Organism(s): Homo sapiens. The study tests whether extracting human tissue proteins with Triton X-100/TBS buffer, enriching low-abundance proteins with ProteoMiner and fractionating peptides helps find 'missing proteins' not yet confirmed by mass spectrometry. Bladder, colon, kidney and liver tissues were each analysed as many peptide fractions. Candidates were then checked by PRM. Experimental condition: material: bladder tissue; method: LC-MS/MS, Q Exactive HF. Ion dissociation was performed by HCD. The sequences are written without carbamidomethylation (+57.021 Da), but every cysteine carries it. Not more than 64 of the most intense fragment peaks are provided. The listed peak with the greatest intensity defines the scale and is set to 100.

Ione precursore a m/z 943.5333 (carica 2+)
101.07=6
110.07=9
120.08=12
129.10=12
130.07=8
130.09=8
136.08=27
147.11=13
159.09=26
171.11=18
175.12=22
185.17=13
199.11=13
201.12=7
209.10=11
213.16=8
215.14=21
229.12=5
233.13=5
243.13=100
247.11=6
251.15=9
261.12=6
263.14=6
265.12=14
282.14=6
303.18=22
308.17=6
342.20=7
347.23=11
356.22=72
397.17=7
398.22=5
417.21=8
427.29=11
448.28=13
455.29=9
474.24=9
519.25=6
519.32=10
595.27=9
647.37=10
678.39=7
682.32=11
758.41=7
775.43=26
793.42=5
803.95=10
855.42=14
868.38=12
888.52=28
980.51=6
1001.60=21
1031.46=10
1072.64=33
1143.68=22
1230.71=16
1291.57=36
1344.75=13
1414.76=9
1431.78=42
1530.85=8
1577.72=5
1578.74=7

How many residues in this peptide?
18 residues.

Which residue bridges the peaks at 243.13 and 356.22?
Spacing 113.09 -> leucine or isoleucine (L/I), residue mass 113.08.

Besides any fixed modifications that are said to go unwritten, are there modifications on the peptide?
The answer is no.

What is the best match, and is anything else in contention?
* IELVSNSAALIQQATTVK (99%)

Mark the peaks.
imm. Q 101.07
y1-H2O 129.10
y1-NH3 130.09
y1 147.11
LV-CO internal 185.17
TV internal 201.12
LV internal 213.16
a2 215.14
b2 243.13
ELV internal 342.20
y3 347.23
b3 356.22
a4 427.29
y4 448.28
b4 455.29
y5 519.32
y6 647.37
y7-NH3 758.41
y7 775.43
y8 888.52
y9 1001.60
y10 1072.64
y11 1143.68
y12 1230.71
y13 1344.75
y14-NH3 1414.76
y14 1431.78
y15 1530.85

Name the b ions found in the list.
b2, b3 and b4.

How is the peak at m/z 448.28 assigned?
The signal at m/z 448.28 is annotated y4: the last 4 residues (TTVK), charge 1+.

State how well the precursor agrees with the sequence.
Calculated m/z 943.5333 implies an error of 0.0 ppm.

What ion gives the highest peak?
Ion b2 is the peak at m/z 243.13: the first 2 residues (IE), charge 1+.